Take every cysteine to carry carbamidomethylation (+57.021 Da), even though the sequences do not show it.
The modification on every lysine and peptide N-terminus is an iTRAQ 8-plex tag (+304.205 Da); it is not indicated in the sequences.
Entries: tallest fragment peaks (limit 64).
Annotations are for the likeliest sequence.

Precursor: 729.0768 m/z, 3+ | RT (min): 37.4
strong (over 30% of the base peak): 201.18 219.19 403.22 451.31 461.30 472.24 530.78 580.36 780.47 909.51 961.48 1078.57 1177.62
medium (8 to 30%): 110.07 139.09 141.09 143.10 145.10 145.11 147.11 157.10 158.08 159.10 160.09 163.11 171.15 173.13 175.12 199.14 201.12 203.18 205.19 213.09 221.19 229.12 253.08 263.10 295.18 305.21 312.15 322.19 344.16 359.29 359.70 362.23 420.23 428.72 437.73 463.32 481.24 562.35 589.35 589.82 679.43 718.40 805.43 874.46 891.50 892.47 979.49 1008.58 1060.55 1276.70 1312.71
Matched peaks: y(2)+ (580.36); y(1)+ (451.31); b(7)-H2O+ (961.48); b(8)+ (1078.57); b(9)+ (1177.62); y(4)+ (780.47); b(2)+ (461.30); y(5)+ (909.51); b(7)+ (979.49); y(3)+ (679.43); b(8)-H2O+ (1060.55); y(2)-H2O+ (562.35); tag ion (305.21); b(4)+ (718.40); b(3)+ (589.35); y(6)+ (1008.58); y(5)-H2O+ (891.50); internal VV (199.14); internal VE (229.12); b(5)+ (805.43); internal TV-CO (173.13); b(6)+ (892.47); internal VV-CO (171.15); internal TV (201.12); b(6)-H2O+ (874.46); b(1)+ (362.23); b(10)+ (1276.70)
Top hit: GVQESSSVVVETVEK (99%)
PTMs: only the fixed ones | Molecular formula: C80[13C]14H161N23[15N]2O33 | Mass error: -0.6 ppm | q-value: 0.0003 | Protein: Putative filamin-A isoform X4 (C7M84_021889, A0A3R7Q393) | Protein positions: 799-813 | Protein's organism: Penaeus vannamei | Observed mass: 2184.209 Da

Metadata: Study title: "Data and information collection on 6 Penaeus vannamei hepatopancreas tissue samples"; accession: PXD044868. The sample originates from Penaeus vannamei. The peptides come from proteins digested with trypsin. Instrument = Q Exactive HF.